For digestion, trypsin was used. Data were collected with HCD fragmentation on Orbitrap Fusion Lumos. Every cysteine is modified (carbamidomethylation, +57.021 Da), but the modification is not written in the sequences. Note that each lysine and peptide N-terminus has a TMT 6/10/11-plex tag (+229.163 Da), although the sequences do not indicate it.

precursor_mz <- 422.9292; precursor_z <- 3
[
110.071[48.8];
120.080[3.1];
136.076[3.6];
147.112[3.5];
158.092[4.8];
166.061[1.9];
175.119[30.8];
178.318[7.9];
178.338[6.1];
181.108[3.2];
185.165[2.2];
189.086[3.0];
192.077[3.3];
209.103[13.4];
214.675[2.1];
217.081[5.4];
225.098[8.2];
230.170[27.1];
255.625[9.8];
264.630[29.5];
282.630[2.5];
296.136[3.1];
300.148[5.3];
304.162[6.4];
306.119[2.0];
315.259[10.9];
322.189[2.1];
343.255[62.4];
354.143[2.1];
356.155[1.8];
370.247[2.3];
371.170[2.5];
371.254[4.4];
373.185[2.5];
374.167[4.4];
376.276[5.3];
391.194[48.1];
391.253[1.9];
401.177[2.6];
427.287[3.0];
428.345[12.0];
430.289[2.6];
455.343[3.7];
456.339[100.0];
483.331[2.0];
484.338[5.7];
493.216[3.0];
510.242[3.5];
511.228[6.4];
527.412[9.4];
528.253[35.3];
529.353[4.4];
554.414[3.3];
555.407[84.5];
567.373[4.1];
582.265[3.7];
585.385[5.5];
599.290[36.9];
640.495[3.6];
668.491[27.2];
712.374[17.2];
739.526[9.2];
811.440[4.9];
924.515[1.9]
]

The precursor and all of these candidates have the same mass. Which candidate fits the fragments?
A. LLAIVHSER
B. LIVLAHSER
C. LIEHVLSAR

Candidate B.

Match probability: 0.99
What each peak is: {"110.07": "H immonium", "158.09": "y_1-NH3", "175.12": "y_1", "181.11": "internal AH-CO", "189.09": "internal SE-CO", "209.10": "internal AH", "217.08": "internal SE", "225.10": "internal HS", "230.17": "whole tag", "255.63": "y_4-H2O++", "264.63": "y_4++", "296.14": "internal AHS", "300.15": "y_5++", "304.16": "y_2", "315.26": "a_1", "322.19": "internal LAH", "343.26": "b_1", "354.14": "internal HSE", "373.19": "y_3-H2O", "374.17": "y_3-NH3", "391.19": "y_3", "428.35": "a_2", "456.34": "b_2", "510.24": "y_4-H2O", "511.23": "y_4-NH3", "527.41": "a_3", "528.25": "y_4", "555.41": "b_3", "582.27": "y_5-NH3", "599.29": "y_5", "640.50": "a_4", "668.49": "b_4", "712.37": "y_6", "739.53": "b_5", "811.44": "y_7"}